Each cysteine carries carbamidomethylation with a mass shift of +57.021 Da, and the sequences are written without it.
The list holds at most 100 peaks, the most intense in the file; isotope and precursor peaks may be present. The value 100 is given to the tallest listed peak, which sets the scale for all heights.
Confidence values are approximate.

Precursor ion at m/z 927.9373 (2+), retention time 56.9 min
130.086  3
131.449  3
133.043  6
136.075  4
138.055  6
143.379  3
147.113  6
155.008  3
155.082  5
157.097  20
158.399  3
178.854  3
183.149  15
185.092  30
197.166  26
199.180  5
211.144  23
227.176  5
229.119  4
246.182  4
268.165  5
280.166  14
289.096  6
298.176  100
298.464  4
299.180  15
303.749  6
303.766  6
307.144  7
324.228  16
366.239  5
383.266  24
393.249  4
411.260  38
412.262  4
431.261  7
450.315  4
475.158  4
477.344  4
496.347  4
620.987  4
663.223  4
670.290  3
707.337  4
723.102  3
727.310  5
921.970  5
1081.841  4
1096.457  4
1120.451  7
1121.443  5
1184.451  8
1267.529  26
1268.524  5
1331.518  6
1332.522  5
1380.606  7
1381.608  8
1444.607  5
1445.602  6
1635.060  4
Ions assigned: 147.113 (y(1) +K), 246.182 (y(2) +V), 431.261 (y(4) +NA), 707.337 (y(6) +M(ox)E), 1184.451 (y(10)), 1331.518 (y(11) +F), 1444.607 (y(12) +I), 185.092 (b(2) +SP), 298.176 (b(3) +L), 411.260 (b(4) +I), 130.086 (y(1)-NH3), 1120.451 (y(10)-CH4SO), 1267.529 (y(11)-CH4SO), 1380.606 (y(12)-CH4SO), 280.166 (b(3)-H2O), 393.249 (b(4)-H2O), 157.097 (a(2)), 383.266 (a(4)), 183.149 (PL-CO internal), 199.180 (LI-CO internal), 211.144 (PL internal), 227.176 (LI internal), 324.228 (PLI internal), 133.043 (imm(C(cam))), 299.180 (b(3) isotope), 412.262 (b(4) isotope), 1268.524 (y(11)-CH4SO isotope), 1332.522 (y(11) isotope), 1381.608 (y(12)-CH4SO isotope), 1445.602 (y(12) isotope)
Suggested sequence: SPLIIFSDCDM(ox)ENAVK
Assignment confidence: 99%
Could also be: nothing close
Monoisotopic mass: 1853.8539 Da; Precursor error: +3.3 ppm; Explained intensity: 73%; Bonds covered: 9 of 15; Residues the ladder does not order: S1-P2, S7-D10, M11-E12, N13-A14

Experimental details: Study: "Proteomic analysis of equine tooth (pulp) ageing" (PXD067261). The sample was obtained from Equus caballus. The sample: material: dental pulp of cheek tooth; extract: guanidine hydrochloride extract. Protease for the digest: trypsin. Measurements were performed with Q Exactive HF as the instrument.